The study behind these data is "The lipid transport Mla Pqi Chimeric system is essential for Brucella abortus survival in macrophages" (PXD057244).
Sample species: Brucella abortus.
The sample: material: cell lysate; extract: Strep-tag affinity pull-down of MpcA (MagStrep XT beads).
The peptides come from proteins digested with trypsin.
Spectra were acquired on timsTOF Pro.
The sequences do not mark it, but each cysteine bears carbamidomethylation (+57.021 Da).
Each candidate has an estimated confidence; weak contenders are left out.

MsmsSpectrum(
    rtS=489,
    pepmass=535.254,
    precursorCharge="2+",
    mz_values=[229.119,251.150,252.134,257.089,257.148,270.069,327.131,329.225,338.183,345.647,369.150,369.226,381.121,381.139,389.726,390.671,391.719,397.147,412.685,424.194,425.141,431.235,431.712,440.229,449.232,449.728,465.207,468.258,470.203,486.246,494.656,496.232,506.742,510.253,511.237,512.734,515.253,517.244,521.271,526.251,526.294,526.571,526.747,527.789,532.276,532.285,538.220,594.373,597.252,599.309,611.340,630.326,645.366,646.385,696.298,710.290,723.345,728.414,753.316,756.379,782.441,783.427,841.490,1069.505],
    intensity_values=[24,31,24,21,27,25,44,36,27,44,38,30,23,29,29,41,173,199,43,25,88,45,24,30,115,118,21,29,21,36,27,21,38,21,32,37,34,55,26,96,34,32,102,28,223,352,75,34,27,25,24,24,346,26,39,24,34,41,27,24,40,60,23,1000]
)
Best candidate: GDDHLTNAAR
Est. probability: 99%
Mods: none
Monoisotopic mass: 1068.4948 Da
From protein: Glutamate--tRNA ligase 2 (gltX2, Q57CZ2)
Protein positions: 203-212
Order taken from the database: A9-R10
Ion assignments: 270.069 b3-H2O, 391.719 y7^2, 397.147 a4, 412.685 b8^2, 425.141 b4, 431.235 y4, 440.229 y8-H2O^2, 449.232 y8^2, 506.742 y9^2, 515.253 y5-NH3, 526.251 p-H2O^2, 526.747 p-NH3^2, 532.285 y5, 538.220 b5, 645.366 y6, 753.316 b7, 782.441 y7, 1069.505 p